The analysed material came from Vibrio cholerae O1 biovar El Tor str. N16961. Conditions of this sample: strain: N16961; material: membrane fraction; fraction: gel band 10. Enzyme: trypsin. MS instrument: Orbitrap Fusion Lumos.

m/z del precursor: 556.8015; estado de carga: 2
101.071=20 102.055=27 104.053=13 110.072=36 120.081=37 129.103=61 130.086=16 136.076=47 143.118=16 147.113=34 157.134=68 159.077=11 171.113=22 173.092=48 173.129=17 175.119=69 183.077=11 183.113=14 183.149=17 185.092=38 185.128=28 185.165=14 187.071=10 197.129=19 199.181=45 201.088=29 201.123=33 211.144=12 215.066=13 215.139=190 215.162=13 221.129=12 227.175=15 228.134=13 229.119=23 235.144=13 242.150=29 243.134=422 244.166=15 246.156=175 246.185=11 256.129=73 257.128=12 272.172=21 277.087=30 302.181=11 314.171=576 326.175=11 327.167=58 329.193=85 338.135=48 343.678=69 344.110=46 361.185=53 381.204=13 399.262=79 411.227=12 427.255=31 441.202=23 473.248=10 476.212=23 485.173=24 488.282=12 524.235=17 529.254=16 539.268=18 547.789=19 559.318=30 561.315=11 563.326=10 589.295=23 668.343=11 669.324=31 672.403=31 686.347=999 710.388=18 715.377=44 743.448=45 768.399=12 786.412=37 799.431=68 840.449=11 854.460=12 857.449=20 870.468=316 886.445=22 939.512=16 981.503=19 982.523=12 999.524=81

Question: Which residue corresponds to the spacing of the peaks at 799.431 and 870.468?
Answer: gap=71.037; residue=alanine (A); residue mass=71.037

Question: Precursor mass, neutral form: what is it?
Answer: The m/z less the proton mass (1.00728), all multiplied by 2, is 1111.588 Da.

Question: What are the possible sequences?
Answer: {"IEAIPLDDAR": "99%"}

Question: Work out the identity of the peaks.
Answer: 175.119 [y1], 246.156 [y2], 361.185 [y3], 476.212 [y4], 589.295 [y5], 686.347 [y6], 343.678 [y6++], 799.431 [y7], 870.468 [y8], 243.134 [b2], 314.171 [b3], 427.255 [b4], 668.343 [y6-H2O], 669.324 [y6-NH3], 981.503 [y9-H2O], 215.139 [a2], 399.262 [a4], 157.134 [int AI-CO], 159.077 [int DA-CO], 173.092 [int EA-CO], 183.077 [int EA-H2O], 183.149 [int IP-CO], 185.128 [int AI], 187.071 [int DA], 201.088 [int EA], 201.123 [int LD-CO], 211.144 [int IP], 229.119 [int LD], 411.227 [int EAIP], 102.055 [Imm-E]

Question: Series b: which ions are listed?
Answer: b2, b3 and b4.

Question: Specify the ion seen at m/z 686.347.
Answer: m/z 686.347 represents y6, namely the last 6 residues (PLDDAR), charge 1+.